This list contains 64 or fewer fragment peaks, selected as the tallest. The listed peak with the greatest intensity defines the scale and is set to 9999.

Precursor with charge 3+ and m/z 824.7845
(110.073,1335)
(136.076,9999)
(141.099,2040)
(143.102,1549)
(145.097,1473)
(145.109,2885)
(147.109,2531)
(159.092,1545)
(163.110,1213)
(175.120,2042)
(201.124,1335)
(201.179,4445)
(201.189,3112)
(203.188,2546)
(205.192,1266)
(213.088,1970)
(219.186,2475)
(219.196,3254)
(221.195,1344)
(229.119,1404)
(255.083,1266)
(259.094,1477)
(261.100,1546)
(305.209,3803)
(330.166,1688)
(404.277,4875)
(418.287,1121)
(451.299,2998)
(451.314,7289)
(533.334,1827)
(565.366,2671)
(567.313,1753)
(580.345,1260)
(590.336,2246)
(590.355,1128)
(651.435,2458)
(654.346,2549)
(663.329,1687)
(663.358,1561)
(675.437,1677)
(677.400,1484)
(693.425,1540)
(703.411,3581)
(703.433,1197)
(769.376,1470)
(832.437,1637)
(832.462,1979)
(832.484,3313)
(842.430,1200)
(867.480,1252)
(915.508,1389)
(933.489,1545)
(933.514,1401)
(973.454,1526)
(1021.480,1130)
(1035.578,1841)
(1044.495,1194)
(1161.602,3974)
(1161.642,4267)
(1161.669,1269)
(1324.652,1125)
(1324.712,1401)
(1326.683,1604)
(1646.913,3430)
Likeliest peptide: (itraq8)-VEGLETLDYLDNLQNK(itraq8)
Certainty: 0.99
Other contenders: nothing close
PTMs: an iTRAQ 8-plex tag on the N-terminus and an iTRAQ 8-plex tag on K16
Chemical formula: C95[13C]14H178N26[15N]2O36
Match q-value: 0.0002
Neutral mass: 2471.332 Da
Stretches of unproven order: L7-D8, D11-L13
Fragment assignments: 136.076 immonium Y | 330.166 internal TLD | 404.277 b1 | 451.314 y1 | 533.334 b2 | 565.366 y2 | 590.336 b3 | 675.437 a4 | 693.425 y3 | 703.433 b4 | 832.462 b5 | 915.508 b6-H2O | 933.489 y13-NH3²⁺ | 933.514 b6 | 1035.578 y6 | 1161.642 b8 | 1324.712 b9

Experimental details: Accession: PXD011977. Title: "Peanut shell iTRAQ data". This sample is of Arachis hypogaea origin. The sample: run type: fraction series; material: shell; extract: high-pH reversed-phase peptide fraction; itraq channels: mixed treatment conditions. Proteins were proteolysed with trypsin. The mass spectrometer was TripleTOF 5600.